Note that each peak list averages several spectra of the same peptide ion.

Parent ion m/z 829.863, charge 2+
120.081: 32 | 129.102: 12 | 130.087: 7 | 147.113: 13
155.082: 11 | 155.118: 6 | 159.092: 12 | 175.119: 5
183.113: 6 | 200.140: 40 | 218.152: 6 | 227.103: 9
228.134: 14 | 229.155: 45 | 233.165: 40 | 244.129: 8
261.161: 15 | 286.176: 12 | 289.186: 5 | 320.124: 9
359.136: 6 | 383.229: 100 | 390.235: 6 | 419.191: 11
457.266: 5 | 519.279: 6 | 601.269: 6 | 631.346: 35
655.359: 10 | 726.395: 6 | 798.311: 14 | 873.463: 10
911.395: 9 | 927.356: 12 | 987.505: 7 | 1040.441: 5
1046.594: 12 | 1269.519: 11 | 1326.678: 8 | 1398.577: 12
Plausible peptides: {"IFGDWLC(+305.07)ETAAK": "99%"}
PTMs: glutathionylation on C7
Formula: C72H107N17O24S2
Protein's organism: Escherichia coli
Labelled peaks: 120.08 [Imm-F]; 129.10 [y1-H2O]; 130.09 [y1-NH3]; 147.11 [y1]; 159.09 [Imm-W]; 200.14 [y2-H2O]; 218.15 [y2]; 233.17 [a2]; 244.13 [internal TAA]; 261.16 [b2]; 289.19 [y3]; 320.12 [internal FGD]; 359.14 [internal GDW]; 390.24 [y4]; 519.28 [y5]; 927.36 [y6]; 1040.44 [y7]; 1398.58 [y10]

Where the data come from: Sample organism: Escherichia coli. Note that fragmentation was by HCD.